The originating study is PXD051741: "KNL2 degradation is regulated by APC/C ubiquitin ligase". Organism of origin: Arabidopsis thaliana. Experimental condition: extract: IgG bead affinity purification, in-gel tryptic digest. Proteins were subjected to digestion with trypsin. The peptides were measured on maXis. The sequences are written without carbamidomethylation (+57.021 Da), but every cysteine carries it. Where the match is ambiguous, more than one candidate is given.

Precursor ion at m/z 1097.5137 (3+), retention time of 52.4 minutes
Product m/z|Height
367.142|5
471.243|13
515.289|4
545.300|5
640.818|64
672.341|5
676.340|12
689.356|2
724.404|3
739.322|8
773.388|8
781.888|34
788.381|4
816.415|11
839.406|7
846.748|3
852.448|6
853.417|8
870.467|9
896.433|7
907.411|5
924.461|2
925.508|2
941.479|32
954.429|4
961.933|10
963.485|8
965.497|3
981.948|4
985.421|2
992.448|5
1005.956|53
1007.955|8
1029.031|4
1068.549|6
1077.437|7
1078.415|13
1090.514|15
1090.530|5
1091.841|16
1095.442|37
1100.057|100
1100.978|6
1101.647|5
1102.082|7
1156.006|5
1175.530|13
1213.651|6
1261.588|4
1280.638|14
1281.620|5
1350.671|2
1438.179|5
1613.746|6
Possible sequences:
1. (+26.02)-VREELYFQNYMNDPNAPGGQPATQQSGPR 25%
Annotated peaks:
ion	m/z
y6	672.341
y7	773.388
y9	941.479
y9++	471.243
y13	1280.638
y13++	640.818
y14++	676.340
y16++	781.888
y17++	839.406
y18++	896.433
y19++	961.933
b6	816.415
b7	963.485
b12	1613.746
b16++	1005.956
b20++	1175.530
b25++	1438.179
y9-NH3	924.461
y22-NH3++	1156.006
b10-H2O	1350.671
precursor-NH3+++	1091.841